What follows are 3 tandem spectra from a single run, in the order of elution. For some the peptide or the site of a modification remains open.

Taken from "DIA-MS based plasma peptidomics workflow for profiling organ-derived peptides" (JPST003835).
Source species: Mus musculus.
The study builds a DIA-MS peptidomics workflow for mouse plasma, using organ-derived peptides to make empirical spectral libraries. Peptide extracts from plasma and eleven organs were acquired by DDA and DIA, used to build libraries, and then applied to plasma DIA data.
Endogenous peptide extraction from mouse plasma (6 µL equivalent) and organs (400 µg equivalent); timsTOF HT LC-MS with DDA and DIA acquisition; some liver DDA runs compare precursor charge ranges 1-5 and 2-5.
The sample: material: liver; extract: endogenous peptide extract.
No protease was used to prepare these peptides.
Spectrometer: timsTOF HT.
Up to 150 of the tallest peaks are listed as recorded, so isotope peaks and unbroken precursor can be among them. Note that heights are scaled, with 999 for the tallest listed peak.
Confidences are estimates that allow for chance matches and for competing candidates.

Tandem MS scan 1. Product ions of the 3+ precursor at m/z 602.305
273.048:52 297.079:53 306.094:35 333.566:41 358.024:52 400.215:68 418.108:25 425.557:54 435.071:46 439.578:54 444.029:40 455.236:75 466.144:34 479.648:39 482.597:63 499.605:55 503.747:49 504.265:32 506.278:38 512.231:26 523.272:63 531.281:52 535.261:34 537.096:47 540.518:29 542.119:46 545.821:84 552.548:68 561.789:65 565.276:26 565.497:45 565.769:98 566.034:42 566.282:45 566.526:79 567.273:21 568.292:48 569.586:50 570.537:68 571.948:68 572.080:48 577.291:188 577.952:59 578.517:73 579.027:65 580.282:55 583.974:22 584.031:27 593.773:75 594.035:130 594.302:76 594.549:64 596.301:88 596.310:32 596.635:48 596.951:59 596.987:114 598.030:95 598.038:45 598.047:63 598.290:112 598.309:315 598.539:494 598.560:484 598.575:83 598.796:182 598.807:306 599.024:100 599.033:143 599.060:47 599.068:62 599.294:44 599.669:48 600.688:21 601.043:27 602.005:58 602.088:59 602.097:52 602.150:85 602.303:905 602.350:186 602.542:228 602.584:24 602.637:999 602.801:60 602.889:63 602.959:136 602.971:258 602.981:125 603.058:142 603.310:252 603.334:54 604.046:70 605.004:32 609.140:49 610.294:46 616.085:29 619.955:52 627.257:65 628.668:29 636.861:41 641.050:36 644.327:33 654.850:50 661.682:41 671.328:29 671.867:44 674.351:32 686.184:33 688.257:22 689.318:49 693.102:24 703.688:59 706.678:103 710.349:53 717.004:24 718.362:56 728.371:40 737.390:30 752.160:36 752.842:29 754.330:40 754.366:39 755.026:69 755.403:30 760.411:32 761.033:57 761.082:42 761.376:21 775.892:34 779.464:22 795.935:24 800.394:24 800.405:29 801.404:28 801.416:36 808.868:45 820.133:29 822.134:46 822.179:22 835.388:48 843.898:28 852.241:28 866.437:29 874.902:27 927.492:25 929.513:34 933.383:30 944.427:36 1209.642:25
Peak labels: no ion series assigned
Likeliest peptide: no reliable match
Neutral mass: 1803.893 Da

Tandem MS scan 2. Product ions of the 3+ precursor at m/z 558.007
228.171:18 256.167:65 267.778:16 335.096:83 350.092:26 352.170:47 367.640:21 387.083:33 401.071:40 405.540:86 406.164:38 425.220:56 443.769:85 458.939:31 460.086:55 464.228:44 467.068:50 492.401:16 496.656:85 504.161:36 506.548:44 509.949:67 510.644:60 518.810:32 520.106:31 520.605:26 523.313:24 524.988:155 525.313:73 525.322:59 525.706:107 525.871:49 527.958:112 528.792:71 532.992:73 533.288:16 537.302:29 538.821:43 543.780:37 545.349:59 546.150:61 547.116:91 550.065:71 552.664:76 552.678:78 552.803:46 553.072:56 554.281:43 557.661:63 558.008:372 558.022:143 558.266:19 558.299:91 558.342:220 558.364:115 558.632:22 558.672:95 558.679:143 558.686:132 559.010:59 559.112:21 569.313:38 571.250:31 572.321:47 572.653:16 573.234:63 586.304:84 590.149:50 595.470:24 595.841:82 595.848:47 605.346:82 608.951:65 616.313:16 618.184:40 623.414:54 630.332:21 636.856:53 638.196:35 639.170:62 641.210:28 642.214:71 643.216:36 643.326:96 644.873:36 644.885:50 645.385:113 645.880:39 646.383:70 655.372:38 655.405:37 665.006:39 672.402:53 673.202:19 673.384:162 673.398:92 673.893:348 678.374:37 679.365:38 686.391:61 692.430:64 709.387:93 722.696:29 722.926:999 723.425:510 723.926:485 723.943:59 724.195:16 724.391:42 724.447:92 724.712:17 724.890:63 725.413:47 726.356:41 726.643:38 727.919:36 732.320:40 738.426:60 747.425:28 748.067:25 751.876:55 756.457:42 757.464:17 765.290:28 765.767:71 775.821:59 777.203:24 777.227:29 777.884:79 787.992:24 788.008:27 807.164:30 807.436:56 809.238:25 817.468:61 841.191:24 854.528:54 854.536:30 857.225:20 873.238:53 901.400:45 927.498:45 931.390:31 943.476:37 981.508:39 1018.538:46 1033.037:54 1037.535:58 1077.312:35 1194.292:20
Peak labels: no ion series assigned
Likeliest peptide: no confident match
Neutral mass: 1670.999 Da

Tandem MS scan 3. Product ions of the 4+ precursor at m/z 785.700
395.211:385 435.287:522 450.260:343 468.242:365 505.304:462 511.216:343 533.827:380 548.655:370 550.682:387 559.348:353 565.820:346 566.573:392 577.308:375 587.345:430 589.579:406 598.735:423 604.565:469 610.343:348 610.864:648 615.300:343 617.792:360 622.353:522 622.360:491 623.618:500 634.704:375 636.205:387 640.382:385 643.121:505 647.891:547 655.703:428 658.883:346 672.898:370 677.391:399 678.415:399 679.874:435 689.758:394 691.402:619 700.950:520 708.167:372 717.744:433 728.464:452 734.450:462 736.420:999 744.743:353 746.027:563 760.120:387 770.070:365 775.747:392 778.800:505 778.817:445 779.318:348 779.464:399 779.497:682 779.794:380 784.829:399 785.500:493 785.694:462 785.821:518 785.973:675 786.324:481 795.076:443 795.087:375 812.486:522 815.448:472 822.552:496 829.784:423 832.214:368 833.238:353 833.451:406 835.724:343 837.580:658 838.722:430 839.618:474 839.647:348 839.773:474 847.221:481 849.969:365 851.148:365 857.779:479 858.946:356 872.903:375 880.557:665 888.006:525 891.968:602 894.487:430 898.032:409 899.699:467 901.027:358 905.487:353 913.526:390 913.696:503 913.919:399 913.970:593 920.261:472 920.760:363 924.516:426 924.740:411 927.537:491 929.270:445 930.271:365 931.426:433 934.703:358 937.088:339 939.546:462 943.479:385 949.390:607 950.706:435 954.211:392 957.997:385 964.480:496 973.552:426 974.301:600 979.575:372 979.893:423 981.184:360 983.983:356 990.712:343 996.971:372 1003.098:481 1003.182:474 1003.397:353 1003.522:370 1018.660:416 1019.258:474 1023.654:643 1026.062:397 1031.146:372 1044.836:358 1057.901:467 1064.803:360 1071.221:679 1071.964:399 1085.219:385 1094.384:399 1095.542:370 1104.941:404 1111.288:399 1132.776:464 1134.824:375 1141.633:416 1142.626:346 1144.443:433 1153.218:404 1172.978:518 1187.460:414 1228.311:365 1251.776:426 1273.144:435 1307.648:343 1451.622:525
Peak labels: no ion series assigned
Likeliest peptide: unassigned
Neutral mass: 3138.771 Da